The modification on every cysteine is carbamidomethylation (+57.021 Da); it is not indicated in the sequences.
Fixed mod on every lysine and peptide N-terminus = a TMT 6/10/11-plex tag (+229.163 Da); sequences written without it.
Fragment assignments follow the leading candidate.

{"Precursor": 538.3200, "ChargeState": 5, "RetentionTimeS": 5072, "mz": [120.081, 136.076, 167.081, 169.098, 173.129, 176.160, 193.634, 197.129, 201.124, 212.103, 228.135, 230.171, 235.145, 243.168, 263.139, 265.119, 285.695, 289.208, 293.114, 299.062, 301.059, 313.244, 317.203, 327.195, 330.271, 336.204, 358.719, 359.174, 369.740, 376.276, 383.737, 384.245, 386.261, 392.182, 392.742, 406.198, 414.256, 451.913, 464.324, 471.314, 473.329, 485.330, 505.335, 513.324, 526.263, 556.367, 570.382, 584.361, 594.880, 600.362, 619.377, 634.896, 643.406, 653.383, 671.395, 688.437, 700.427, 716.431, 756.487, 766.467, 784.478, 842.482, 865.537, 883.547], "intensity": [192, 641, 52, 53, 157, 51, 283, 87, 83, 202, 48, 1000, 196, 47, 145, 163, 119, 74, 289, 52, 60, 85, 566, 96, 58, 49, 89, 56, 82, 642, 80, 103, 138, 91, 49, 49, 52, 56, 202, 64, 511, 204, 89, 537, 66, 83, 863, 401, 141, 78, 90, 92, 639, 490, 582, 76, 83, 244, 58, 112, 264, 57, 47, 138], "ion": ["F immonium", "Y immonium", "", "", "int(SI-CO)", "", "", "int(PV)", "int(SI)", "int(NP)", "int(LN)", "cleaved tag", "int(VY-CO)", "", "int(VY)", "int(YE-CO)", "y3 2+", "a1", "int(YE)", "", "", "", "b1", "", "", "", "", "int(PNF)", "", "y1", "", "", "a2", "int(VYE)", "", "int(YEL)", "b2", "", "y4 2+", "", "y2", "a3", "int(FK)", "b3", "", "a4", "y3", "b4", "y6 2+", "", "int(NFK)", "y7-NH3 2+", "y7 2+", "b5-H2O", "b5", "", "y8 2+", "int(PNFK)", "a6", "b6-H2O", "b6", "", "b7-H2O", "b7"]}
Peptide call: SPVASIVYELNPNFKPPK
Confidence: fairly high, 90%
Other possibilities: none close
Theoretical neutral mass: 2686.5667 Da
Precursor mass error: -1.1 ppm
Intensity explained: 87%
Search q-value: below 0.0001
From protein: Asparagine--tRNA ligase, cytoplasmic (Nars1, Q8BP47)

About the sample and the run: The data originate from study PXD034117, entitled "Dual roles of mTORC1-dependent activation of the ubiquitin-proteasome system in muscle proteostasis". The biological material was derived from Mus musculus. Sample details: material: skeletal muscle. Digestion: trypsin. Which instrument? Q Exactive HF.